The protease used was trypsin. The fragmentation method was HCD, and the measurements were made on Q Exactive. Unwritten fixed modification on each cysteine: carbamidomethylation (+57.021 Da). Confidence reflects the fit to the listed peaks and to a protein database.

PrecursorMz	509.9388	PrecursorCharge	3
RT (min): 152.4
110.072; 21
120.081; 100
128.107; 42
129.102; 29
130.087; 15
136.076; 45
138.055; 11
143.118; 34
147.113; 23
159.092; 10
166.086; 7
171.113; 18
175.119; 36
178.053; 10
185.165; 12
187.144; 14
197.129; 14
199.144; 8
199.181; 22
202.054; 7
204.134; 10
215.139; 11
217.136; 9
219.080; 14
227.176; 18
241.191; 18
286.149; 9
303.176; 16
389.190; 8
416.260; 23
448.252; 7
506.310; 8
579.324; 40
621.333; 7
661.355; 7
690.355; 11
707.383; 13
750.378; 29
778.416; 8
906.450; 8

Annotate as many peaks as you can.
175.119: y1+
303.176: y2+
416.260: y3+
579.324: y4+
707.383: y5+
778.416: y6+
171.113: b2+
389.190: b4+
750.378: b7+
286.149: y2-NH3+
690.355: y5-NH3+
143.118: a2+
187.144: int. IT-CO
197.129: int. IT-H2O
215.139: int. IT
219.080: int. AM[Oxidation]
120.081: Imm-F
136.076: Imm-Y

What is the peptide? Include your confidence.
AVAM[Oxidation]ITFAQYLQR
Assignment confidence: almost certain

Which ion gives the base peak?
Assignment for m/z 120.081: Imm-F, i.e. the immonium ion of phenylalanine.

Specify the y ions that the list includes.
y1, y2, y3, y4, y5 and y6.